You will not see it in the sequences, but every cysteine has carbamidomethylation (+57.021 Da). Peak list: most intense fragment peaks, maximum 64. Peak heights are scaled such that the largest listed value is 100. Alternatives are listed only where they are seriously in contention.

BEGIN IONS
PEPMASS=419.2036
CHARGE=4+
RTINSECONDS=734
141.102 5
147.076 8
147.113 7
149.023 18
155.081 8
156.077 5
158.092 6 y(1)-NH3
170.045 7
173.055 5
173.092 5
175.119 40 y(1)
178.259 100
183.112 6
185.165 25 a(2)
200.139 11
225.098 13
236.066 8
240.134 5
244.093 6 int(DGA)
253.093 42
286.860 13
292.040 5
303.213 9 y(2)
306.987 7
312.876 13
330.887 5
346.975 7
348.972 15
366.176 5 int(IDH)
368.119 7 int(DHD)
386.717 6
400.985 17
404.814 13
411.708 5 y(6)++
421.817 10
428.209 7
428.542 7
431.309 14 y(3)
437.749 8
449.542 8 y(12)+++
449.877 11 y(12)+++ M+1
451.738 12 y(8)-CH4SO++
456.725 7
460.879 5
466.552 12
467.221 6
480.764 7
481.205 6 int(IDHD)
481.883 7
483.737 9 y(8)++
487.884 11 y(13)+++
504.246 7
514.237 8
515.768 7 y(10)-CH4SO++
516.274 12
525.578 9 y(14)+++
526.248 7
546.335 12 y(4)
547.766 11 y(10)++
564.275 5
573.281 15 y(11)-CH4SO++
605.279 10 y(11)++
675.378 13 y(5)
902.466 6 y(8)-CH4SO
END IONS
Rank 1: VIDHDGAGSM[Oxidation]EDKKR
Confidence in the match: secure
Lower-ranked matches: -
PTMs: oxidation on M10; Chemical formula: C67H112N22O26S; Calculated monoisotopic mass: 1672.7839 Da; Precursor mass error: +0.8 ppm; Bond coverage: 12 of 14

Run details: The proteins had been digested by trypsin. Instrument and fragmentation method: Orbitrap Fusion Lumos, HCD.